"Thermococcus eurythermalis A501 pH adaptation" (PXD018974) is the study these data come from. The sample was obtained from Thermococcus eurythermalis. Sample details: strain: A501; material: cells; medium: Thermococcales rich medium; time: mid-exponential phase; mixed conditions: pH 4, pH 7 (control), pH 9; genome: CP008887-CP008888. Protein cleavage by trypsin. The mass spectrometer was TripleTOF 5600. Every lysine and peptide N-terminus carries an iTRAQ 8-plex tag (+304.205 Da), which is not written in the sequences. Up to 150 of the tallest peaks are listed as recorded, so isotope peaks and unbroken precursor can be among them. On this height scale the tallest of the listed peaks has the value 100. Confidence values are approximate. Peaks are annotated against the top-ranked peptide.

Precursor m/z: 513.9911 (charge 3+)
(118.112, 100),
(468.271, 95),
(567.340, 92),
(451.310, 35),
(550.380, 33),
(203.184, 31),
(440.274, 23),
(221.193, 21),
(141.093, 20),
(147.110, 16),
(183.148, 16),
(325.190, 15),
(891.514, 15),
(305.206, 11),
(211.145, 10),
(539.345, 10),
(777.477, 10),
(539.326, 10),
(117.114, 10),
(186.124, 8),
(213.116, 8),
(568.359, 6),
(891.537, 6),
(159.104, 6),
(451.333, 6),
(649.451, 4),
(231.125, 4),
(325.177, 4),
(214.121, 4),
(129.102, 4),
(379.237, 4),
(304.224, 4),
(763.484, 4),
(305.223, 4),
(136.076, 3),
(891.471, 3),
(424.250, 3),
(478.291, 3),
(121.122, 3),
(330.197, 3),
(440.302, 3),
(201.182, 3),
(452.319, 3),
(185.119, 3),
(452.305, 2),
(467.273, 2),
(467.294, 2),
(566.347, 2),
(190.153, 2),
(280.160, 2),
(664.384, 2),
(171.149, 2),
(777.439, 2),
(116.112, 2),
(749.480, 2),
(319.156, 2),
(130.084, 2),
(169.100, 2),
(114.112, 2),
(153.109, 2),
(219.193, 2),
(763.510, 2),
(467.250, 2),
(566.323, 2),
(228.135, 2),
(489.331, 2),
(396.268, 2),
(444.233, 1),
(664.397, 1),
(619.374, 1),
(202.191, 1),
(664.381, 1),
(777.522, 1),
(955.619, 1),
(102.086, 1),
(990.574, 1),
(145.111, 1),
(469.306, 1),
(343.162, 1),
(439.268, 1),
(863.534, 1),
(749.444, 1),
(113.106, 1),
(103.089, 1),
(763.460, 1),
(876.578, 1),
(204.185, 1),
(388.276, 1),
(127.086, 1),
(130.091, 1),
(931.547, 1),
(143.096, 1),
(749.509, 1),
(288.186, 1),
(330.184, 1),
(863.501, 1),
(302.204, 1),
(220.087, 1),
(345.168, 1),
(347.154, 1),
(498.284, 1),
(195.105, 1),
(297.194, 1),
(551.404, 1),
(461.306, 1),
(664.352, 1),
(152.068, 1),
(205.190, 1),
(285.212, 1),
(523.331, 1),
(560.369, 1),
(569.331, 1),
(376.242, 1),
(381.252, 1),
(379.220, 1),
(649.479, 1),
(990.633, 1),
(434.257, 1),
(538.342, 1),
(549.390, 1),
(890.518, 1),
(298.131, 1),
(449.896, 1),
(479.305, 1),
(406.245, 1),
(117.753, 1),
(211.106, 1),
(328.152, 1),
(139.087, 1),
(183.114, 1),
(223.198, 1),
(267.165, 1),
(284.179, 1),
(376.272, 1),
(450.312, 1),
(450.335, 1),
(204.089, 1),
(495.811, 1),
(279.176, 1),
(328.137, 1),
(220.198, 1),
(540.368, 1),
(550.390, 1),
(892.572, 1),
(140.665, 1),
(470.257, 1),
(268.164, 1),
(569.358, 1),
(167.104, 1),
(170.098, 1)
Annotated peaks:
y1 451.310
y2 550.380
y3 649.451
y4 763.484
y5 876.578
b1 468.271
b2 567.340
b3 664.397
b4 777.477
b5 891.514
b6 990.574
a1 440.274
a2 539.345
a4 749.480
a5 863.534
internal PL-CO 183.148
internal NV-CO 186.124
internal PL 211.145
internal NV 214.121
internal LN 228.135
internal PLN 325.190
internal VPLN 424.250
imm(Y) 136.076
tag ion 305.206
tag reporter 113.106
tag reporter 114.112
tag reporter 116.112
tag reporter 117.114
tag reporter 118.112
tag reporter 121.122
y1 M+1 452.305
y1 M+1 452.319
Call: YVPLNVVK
Probability: 0.99
Lower-ranked matches: none
Modifications: only the fixed ones
Monoisotopic mass: 1538.9646 Da
Precursor mass error: -8.5 ppm
Matched intensity: 65%
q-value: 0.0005
Source protein: Large ribosomal subunit protein uL2 (rpl2p, A0A097QTF8)
Taxon: Thermococcus eurythermalis
Neutral mass: 1538.951 Da
Residues whose order the peaks leave open: none